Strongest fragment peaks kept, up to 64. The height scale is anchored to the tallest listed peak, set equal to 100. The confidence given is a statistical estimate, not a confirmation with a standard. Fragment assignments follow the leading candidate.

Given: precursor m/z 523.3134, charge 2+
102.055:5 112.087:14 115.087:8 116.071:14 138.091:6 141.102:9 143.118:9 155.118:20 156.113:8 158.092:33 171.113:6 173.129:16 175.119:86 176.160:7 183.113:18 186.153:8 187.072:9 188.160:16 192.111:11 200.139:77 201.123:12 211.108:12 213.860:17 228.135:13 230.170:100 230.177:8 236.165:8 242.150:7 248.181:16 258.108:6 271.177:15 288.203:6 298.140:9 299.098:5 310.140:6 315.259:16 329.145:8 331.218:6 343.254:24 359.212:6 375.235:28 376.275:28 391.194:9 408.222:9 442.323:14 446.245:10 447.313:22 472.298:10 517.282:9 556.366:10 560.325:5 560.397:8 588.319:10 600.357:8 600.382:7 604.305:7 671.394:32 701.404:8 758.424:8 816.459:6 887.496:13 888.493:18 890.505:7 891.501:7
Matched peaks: 175.119 -> y1, 288.203 -> y2, 375.235 -> y3, 604.305 -> y5, 343.254 -> b1, 442.323 -> b2, 556.366 -> b3, 671.394 -> b4, 758.424 -> b5, 158.092 -> y1-NH3, 271.177 -> y2-NH3, 315.259 -> a1, 329.145 -> int VND, 112.087 -> imm(R-NH3), 230.170 -> tag ion
Call: (tmt)-IVNDSLR
Chance of being right: 95%
Mods: a TMT 6/10/11-plex tag on the N-terminus
Intensity explained: 41%
Backbone bonds with an ion: 6 of 6
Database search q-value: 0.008
Protein match: Cyclin-C (CycC, P25008)
Organism: Drosophila melanogaster
Residues the ladder does not order: none

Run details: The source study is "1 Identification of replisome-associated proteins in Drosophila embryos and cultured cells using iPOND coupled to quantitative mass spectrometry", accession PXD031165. Sample source (organism): Drosophila melanogaster. Experimental condition: material: whole embryos; time: 3-5 h after egg laying (post-MZT); extract: iPOND streptavidin pull-down of EdU-labelled nascent chromatin; multiplexed conditions: EdU pulse and thymidine chase replicates. The protein sample was treated with trypsin for digestion. The experiment used HCD for fragmentation.